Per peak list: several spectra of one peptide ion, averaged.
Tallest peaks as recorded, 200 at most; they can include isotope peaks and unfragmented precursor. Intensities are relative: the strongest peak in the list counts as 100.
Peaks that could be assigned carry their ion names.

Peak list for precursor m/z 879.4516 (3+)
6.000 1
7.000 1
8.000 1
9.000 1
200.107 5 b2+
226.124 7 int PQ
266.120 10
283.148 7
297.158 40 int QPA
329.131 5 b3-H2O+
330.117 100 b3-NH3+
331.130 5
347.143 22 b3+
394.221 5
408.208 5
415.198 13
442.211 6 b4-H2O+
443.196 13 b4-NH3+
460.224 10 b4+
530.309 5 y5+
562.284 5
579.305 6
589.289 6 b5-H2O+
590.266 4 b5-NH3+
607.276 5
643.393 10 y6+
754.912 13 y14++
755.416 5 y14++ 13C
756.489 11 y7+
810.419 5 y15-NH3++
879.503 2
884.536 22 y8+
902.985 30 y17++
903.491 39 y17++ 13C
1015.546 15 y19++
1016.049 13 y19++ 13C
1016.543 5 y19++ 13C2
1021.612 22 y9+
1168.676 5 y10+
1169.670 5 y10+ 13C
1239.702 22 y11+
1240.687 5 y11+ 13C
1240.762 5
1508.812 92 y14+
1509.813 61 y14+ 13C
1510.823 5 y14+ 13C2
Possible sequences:
1) QAM[Oxidation]LFPQPAQPGDAFHQILNGLAR (prob. 0.99)
Modified residues: oxidation on M3 | Chemical formula: C118H182N34O33S | Calculated monoisotopic mass: 2635.3329 Da | Share of listed intensity explained: 90% | Backbone bonds with an ion: 13 of 23

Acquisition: The biological material was derived from Zea mays. Peptide fragmentation: CID.